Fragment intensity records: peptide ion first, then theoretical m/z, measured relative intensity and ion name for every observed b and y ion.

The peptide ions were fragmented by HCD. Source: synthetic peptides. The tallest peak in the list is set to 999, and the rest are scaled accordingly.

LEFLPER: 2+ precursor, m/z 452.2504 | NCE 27
175.119 <58> y1 | 243.134 <465> b2 | 257.653 <7> y4^2+ | 304.162 <6> y2 | 331.187 <6> y5^2+ |
390.202 <117> b3 | 395.708 <2> y6^2+ | 401.214 <449> y3 | 503.286 <5> b4 | 514.298 <175> y4 |
661.367 <999> y5 | 790.409 <170> y6

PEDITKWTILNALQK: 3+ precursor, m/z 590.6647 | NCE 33
147.113 <371> y1 | 227.103 <537> b2 | 230.150 <305> y4^2+ | 275.171 <300> y2 | 342.130 <686> b3 |
388.255 <223> y3 | 435.721 <165> b7^2+ | 455.214 <313> b4 | 459.293 <244> y4 | 486.245 <173> b8^2+ |
542.787 <58> b9^2+ | 543.819 <19> y9^2+ | 556.261 <157> b5 | 573.336 <601> y5 | 599.329 <68> b10^2+ |
607.866 <117> y10^2+ | 656.351 <87> b11^2+ | 658.390 <86> y11^2+ | 684.356 <227> b6 | 686.420 <999> y6 |
691.869 <104> b12^2+ | 714.932 <87> y12^2+ | 772.446 <315> y13^2+ | 799.504 <469> y7 | 836.967 <244> y14^2+ |
870.436 <80> b7 | 900.551 <654> y8 | 971.483 <99> b8 | 1084.567 <50> b9 | 1086.631 <348> y9 |
1197.651 <27> b10 | 1214.726 <47> y10 | 1315.773 <34> y11 | 1382.731 <30> b12

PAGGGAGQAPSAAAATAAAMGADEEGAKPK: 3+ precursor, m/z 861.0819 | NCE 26
147.113 <37> y1 | 169.097 <193> b2 | 226.119 <325> b3 | 244.166 <834> y2 | 283.140 <144> b4 |
340.162 <165> b5 | 372.261 <246> y3 | 379.706 <11> y7^2+ | 411.199 <505> b6 | 437.219 <12> y8^2+ |
443.298 <42> y4 | 468.220 <108> b7 | 472.738 <34> y9^2+ | 500.319 <239> y5 | 501.249 <223> y10^2+ |
566.769 <330> y11^2+ | 596.279 <538> b8 | 602.287 <299> y12^2+ | 629.362 <133> y6 | 637.806 <254> y13^2+ |
667.316 <999> b9 | 673.324 <167> y14^2+ | 723.848 <172> y15^2+ | 758.404 <181> y7 | 764.369 <15> b10 |
794.885 <42> y17^2+ | 830.404 <43> y18^2+ | 851.401 <53> b11 | 865.923 <35> y19^2+ | 873.431 <243> y8 |
909.439 <18> y20^2+ | 922.438 <153> b12 | 944.468 <232> y9 | 957.965 <736> y21^2+ | 993.475 <603> b13 |
993.483 <603> y22^2+ | 1001.490 <991> y10 | 1057.513 <90> y23^2+ | 1064.512 <153> b14 | 1086.024 <299> y24^2+ |
1121.542 <55> y25^2+ | 1132.530 <570> y11 | 1135.549 <163> b15 | 1150.053 <60> y26^2+ | 1178.563 <45> y27^2+ |
1203.567 <509> y12 | 1207.074 <114> y28^2+ | 1236.597 <49> b16 | 1242.593 <31> y29^2+ | 1274.604 <434> y13 |
1307.634 <44> b17 | 1345.642 <178> y14 | 1378.671 <65> b18 | 1446.689 <139> y15 | 1449.708 <56> b19 |
1517.726 <50> y16 | 1580.749 <21> b20 | 1588.764 <22> y17 | 1659.801 <13> y18 | 1708.807 <11> b22

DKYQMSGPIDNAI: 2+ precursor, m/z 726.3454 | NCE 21
132.102 <88> y1 | 203.139 <100> y2 | 244.129 <102> b2 | 317.182 <46> y3 | 407.193 <42> b3 |
432.209 <97> y4 | 535.251 <115> b4 | 568.258 <38> b10^2+ | 625.280 <135> b11^2+ | 642.346 <62> y6 |
660.798 <999> b12^2+ | 666.292 <170> b5 | 699.367 <97> y7 | 753.324 <76> b6 | 786.399 <182> y8 |
810.345 <78> b7 | 917.440 <90> y9 | 1020.482 <220> b9 | 1135.509 <76> b10

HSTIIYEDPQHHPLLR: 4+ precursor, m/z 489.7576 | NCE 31
175.119 <103> y1 | 225.098 <123> b2 | 249.674 <76> y4^2+ | 288.203 <29> y2 | 318.203 <52> y5^2+ |
326.146 <112> b3 | 333.195 <182> y8^3+ | 371.537 <48> y9^3+ | 386.732 <117> y6^2+ | 401.287 <46> y3 |
439.230 <768> b4 | 450.762 <23> y7^2+ | 468.905 <69> y11^3+ | 498.340 <454> y4 | 499.288 <999> y8^2+ |
552.314 <555> b5 | 556.802 <348> y9^2+ | 621.323 <323> y10^2+ | 635.399 <200> y5 | 702.855 <587> y11^2+ |
715.377 <117> b6 | 759.397 <73> y12^2+ | 772.458 <164> y6 | 997.569 <47> y8

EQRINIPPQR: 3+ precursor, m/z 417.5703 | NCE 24
175.119 <94> y1 | 200.619 <7> y3^2+ | 249.145 <438> y4^2+ | 303.178 <10> y2 | 321.172 <60> b5^2+ |
377.714 <24> b6^2+ | 400.230 <384> y3 | 414.210 <9> b3 | 497.283 <999> y4 | 527.294 <7> b4 |
538.796 <58> b9^2+ | 561.331 <34> y9^2+ | 610.367 <22> y5 | 641.337 <299> b5 | 724.410 <9> y6 |
754.421 <145> b6

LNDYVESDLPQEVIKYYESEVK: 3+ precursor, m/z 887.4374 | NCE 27
147.113 <62> y1 | 228.134 <254> b2 | 246.181 <138> y2 | 343.161 <576> b3 | 462.256 <53> y4 |
506.225 <131> b4 | 591.298 <46> y5 | 605.293 <59> b5 | 734.336 <21> b6 | 754.362 <68> y6 |
806.417 <644> y13^2+ | 862.959 <290> y14^2+ | 917.425 <112> y7 | 920.472 <152> y15^2+ | 936.395 <34> b8 |
963.988 <503> y16^2+ | 1028.510 <999> y17^2+ | 1045.520 <117> y8 | 1078.044 <641> y18^2+ | 1158.604 <101> y9 |
1159.576 <300> y19^2+ | 1217.089 <263> y20^2+ | 1257.672 <68> y10 | 1274.110 <68> y21^2+ | 1274.590 <90> b11 |
1386.715 <47> y11 | 1611.826 <208> y13 | 1724.911 <15> y14

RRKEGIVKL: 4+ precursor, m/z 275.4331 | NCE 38
132.102 <150> y1 | 157.108 <559> b2^2+ | 221.156 <628> b3^2+ | 260.197 <999> y2 | 285.677 <291> b4^2+ |
313.210 <516> b2 | 314.188 <875> b5^2+ | 359.265 <148> y3 | 370.730 <81> b6^2+ | 441.304 <57> b3 |
627.369 <179> b5

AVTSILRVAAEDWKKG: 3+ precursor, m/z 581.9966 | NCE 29
171.113 <276> b2 | 204.134 <119> y2 | 272.160 <43> b3 | 332.229 <23> y3 | 359.193 <7> b4 |
371.235 <12> b7^2+ | 452.730 <7> y8^2+ | 518.309 <62> y4 | 580.315 <15> y10^2+ | 633.336 <21> y5 |
636.857 <86> y11^2+ | 693.399 <95> y12^2+ | 736.915 <235> y13^2+ | 741.462 <27> b7 | 762.378 <14> y6 |
787.438 <999> y14^2+ | 833.415 <24> y7 | 836.973 <22> y15^2+ | 904.452 <8> y8 | 1003.521 <7> y9

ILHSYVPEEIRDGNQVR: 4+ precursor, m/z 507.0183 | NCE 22
175.119 <4> y1 | 227.175 <4> b2 | 274.187 <3> y2 | 307.668 <13> b5^2+ | 357.203 <56> b6^2+ |
362.860 <2> y9^3+ | 364.234 <11> b3 | 402.246 <2> y3 | 405.729 <21> b7^2+ | 422.723 <7> y7^2+ |
438.225 <979> y11^3+ | 451.266 <7> b4 | 470.250 <12> b8^2+ | 471.248 <14> y12^3+ | 479.265 <40> y8^2+ |
534.772 <6> b9^2+ | 543.786 <122> y9^2+ | 573.310 <5> y5 | 584.629 <2> b15^3+ | 600.299 <70> y15^3+ |
608.307 <123> y10^2+ | 614.330 <143> b5 | 637.994 <11> y16^3+ | 656.834 <999> y11^2+ | 688.337 <2> y6 |
706.368 <3> y12^2+ | 713.398 <241> b6 | 755.388 <2> b13^2+ | 831.416 <2> y14^2+ | 939.493 <3> b8

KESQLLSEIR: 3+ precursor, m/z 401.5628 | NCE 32
173.092 <7> b3^2+ | 175.119 <262> y1 | 237.121 <16> b4^2+ | 252.642 <7> y4^2+ | 258.145 <84> b2 |
288.203 <522> y2 | 309.184 <13> y5^2+ | 345.177 <22> b3 | 417.246 <106> y3 | 473.235 <187> b4 |
504.278 <999> y4 | 586.320 <227> b5 | 617.362 <284> y5 | 699.404 <9> b6 | 730.446 <17> y6

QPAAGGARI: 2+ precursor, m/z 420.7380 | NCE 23
132.102 <14> y1 | 226.119 <8> b2 | 272.664 <44> y6^2+ | 288.203 <27> y2 | 297.156 <9> b3 |
308.182 <154> y7^2+ | 355.191 <163> b8^2+ | 356.709 <61> y8^2+ | 359.240 <43> y3 | 368.193 <3> b4 |
416.262 <209> y4 | 473.283 <999> y5 | 544.320 <252> y6 | 615.357 <356> y7 | 712.410 <11> y8

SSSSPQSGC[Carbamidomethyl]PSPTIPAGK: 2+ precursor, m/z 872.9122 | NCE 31
147.113 <18> y1 | 175.071 <37> b2 | 204.134 <95> y2 | 262.103 <6> b3 | 275.171 <50> y3 |
349.135 <16> b4 | 372.224 <999> y4 | 446.188 <7> b5 | 485.308 <36> y5 | 574.247 <14> b6 |
586.356 <6> y6 | 650.322 <4> y13^2+ | 661.279 <11> b7 | 683.409 <82> y7 | 698.848 <205> y14^2+ |
718.300 <7> b8 | 742.364 <10> y15^2+ | 770.441 <10> y8 | 829.396 <8> y17^2+ | 867.493 <151> y9 |
878.331 <35> b9 | 1027.524 <29> y10 | 1062.416 <13> b11 | 1084.546 <51> y11 | 1171.578 <71> y12 |
1260.516 <8> b13 | 1299.636 <12> y13 | 1373.600 <32> b14 | 1396.689 <50> y14